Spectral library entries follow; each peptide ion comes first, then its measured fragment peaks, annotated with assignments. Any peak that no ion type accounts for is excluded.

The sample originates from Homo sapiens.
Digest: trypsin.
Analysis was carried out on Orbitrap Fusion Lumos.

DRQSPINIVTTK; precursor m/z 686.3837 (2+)
- 349.209 (1.000) y3+
- 811.406 (0.954) b7+
- 1023.562 (0.829) b9+
- 248.160 (0.796) y2+
- 628.869 (0.796) y11++
- 924.492 (0.779) b8+
- 147.113 (0.643) y1+
- 462.748 (0.635) b8++
- 677.877 (0.500) prec-NH3++
- 677.379 (0.464) prec-H2O++
- 406.206 (0.447) b7++
- 1124.601 (0.443) b10+
- 129.103 (0.430) y1-H2O+
- 896.491 (0.379) a8+
- 448.277 (0.321) y4+
- 697.359 (0.295) b6+
- 130.086 (0.188) y1-NH3+
- 1096.618 (0.187) a10+
- 487.228 (0.185) b4+
- 1225.662 (0.180) b11+
- 230.149 (0.178) y2-H2O+
- 562.808 (0.176) b10++
- 1106.604 (0.169) b10-H2O+
- 185.092 (0.151) internal-SP
- 885.541 (0.147) y8+
- 669.364 (0.123) a6+
- 512.286 (0.116) b9++
- 604.332 (0.113) b11-H2O++
- 272.134 (0.110) b2+
- 255.109 (0.107) b2-NH3+
- 1107.580 (0.104) b10-NH3+
- 675.401 (0.104) y6+
- 1207.646 (0.102) b11-H2O+
- 554.300 (0.100) b10-NH3++
- 553.804 (0.099) b10-H2O++
ID confidence: 0.99

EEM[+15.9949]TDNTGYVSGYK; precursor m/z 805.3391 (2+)
- 454.231 (1.000) y4+
- 388.118 (0.872) b3-H2O+
- 773.386 (0.558) y7+
- 1103.495 (0.469) y10+
- 553.299 (0.466) y5+
- 988.476 (0.460) y9+
- 1204.549 (0.456) y11+
- 874.434 (0.439) y8+
- 367.198 (0.371) y3+
- 147.113 (0.309) y1+
- 136.075 (0.177) immonium Y
- 231.097 (0.165) a2+
- 1086.485 (0.163) y10-NH3+
- 716.364 (0.161) y6+
- 406.129 (0.160) b3+
- 241.082 (0.144) b2-H2O+
- 249.090 (0.138) internal-M[+15.9949]T
- 129.102 (0.136) y1-H2O+
- 971.453 (0.133) y9-NH3+
- 130.086 (0.130) y1-NH3+
- 310.175 (0.129) y2+
- 489.167 (0.124) b4-H2O+
- 970.457 (0.121) y9-H2O+
- 259.094 (0.103) b2+
- 277.085 (0.087) internal-EM[+15.9949]
- 331.126 (0.084) internal-TDN
- 221.096 (0.082) internal-M[+15.9949]T-CO
- 478.161 (0.076) internal-M[+15.9949]TDN
- 1186.538 (0.070) y11-H2O+
- 1351.589 (0.068) y12+
ID confidence: 0.99